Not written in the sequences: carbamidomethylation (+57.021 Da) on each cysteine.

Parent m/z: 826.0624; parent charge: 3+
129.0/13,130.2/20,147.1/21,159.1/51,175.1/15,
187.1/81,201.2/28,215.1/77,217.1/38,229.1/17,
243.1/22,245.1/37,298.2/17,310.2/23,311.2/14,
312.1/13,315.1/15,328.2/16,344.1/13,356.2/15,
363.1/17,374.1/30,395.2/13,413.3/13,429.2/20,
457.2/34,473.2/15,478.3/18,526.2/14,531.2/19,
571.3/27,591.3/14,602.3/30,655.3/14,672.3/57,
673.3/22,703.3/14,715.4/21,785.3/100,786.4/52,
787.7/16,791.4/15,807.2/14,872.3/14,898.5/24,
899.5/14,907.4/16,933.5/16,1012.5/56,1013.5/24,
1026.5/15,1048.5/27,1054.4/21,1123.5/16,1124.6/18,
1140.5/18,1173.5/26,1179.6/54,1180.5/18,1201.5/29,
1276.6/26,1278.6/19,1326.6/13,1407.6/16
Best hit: TLIESNSM[Oxidation]EEWQNLLTNFYK
Probability correct: 0.99
Modifications: oxidation on M8; Chemical formula: C110H166N26O37S; Mass error: +1.0 ppm; Intensity explained: 49%; Bond coverage: 12 of 19; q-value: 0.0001; Species: Trichodesmium erythraeum
Peaks accounted for: y6 at 785.3; a2 at 187.1; b2 at 215.1; y5 at 672.3; y8 at 1012.5; y6 isotope at 786.4; Imm-W at 159.1; y3 at 457.2; y4 at 571.3; y8 isotope at 1013.5; y7 at 898.5; y2 at 310.2; y5 isotope at 673.3; y1 at 147.1; a4 at 429.2; y9 at 1140.5; y3++ or b4++ at 229.1; b3 at 328.2; y9-NH3 at 1123.5; y7 isotope at 899.5; b5-H2O at 526.2; y10 at 1326.6; y1-H2O at 129.0

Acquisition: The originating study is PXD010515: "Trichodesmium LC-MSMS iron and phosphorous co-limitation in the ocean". This one is from Trichodesmium erythraeum IMS101. The proteins had been digested by trypsin. Data acquired on Orbitrap Fusion. Expect fragment mass errors of up to 0.5 m/z.